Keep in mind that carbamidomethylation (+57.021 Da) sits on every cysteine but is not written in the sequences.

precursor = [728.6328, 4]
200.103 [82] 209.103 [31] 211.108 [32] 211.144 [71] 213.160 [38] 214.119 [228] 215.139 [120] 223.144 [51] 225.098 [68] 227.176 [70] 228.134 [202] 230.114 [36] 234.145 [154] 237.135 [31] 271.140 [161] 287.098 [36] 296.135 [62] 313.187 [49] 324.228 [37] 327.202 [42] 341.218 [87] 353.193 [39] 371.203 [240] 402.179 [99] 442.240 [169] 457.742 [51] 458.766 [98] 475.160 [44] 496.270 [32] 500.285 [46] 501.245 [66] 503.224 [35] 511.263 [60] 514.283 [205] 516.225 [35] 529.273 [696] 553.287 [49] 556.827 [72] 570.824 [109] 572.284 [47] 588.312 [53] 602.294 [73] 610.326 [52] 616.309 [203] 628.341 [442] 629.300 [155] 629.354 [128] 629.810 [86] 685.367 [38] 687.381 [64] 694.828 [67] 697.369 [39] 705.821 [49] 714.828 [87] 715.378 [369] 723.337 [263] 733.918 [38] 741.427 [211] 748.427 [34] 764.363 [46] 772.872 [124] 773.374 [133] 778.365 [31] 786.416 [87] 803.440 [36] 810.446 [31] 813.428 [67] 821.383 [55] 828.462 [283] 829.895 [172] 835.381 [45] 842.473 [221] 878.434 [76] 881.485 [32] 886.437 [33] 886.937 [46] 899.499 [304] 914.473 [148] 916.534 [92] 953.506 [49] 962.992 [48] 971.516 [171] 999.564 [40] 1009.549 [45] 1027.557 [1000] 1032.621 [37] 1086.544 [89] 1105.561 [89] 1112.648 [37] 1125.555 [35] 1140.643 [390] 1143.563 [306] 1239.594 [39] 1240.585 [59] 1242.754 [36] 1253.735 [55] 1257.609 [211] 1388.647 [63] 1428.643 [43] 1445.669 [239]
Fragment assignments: 234.15 [y2 +SK], 371.20 [y3 +H], 442.24 [y4 +A], 529.27 [y5 +S], 628.34 [y6 +V], 741.43 [y7 +L], 842.47 [y8 +T], 971.52 [y9 +E], 1086.54 [y10 +D], 1143.56 [y11 +G], 572.28 [y11^2], 1257.61 [y12 +N], 1388.65 [y13 +M], 694.83 [y13^2], 1445.67 [y14 +G], 723.34 [y14^2], 772.87 [y15^2 +V], 829.90 [y16^2 +N], 886.44 [y17^2 +I], 215.14 [b2 +IT], 616.31 [b5 +TYH], 715.38 [b6 +V], 828.46 [b7 +I], 899.50 [b8 +A], 1027.56 [b9 +Q], 514.28 [b9^2], 1140.64 [b10 +I], 570.82 [b10^2], 1253.74 [b11 +I], 733.92 [b13^2 +NV], 353.19 [y3-18], 511.26 [y5-18], 610.33 [y6-18], 953.51 [y9-18], 1125.56 [y11-18], 1239.59 [y12-18], 1240.59 [y12-17], 1428.64 [y14-17], 714.83 [y14-17^2], 764.36 [y15-17^2], 821.38 [y16-17^2], 697.37 [b6-18], 810.45 [b7-18], 881.49 [b8-18], 1009.55 [b9-18], 588.31 [a5], 687.38 [a6], 999.56 [a9], 1112.65 [a10], 200.10 [internal AQ], 209.10 [internal AH], 213.16 [internal VI], 214.12 [internal NV], 225.10 [internal HS], 227.18 [internal II], 228.13 [internal IN], 237.14 [internal HV], 271.14 [internal NVG], 287.10 [internal NGD], 296.14 [internal SAH], 313.19 [internal IAQ], 327.20 [internal INV], 341.22 [internal IIN], 402.18 [internal TYH], 501.25 [internal TYHV], 503.22 [internal TTYH], 773.37 [y15^2 13C], 886.94 [y17^2 13C]
Candidates, best first: {"ITTYHVIAQIINVGMNGDETLVSAHSK": 0.99}
Modifications: none | Calculated mass: 2910.4909 Da | Precursor error: +3.8 ppm | Backbone bonds with an ion: 22 of 26 | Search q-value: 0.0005 | Neutral mass: 2910.502 Da | Order taken from the database: I1-T2, T3-H5, S26-K27

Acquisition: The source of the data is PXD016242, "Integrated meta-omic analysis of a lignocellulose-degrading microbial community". Conditions of this sample: organism: SEM1b microbial consortium (Ruminiclostridium thermocellum, Coprothermobacter proteolyticus, Methanothermobacter thermautotrophicus and others); material: cells from culture; medium: spruce cellulose medium; time: 13 h. The protein sample was treated with trypsin for digestion. Tandem mass spectra were obtained on Q Exactive by means of HCD fragmentation.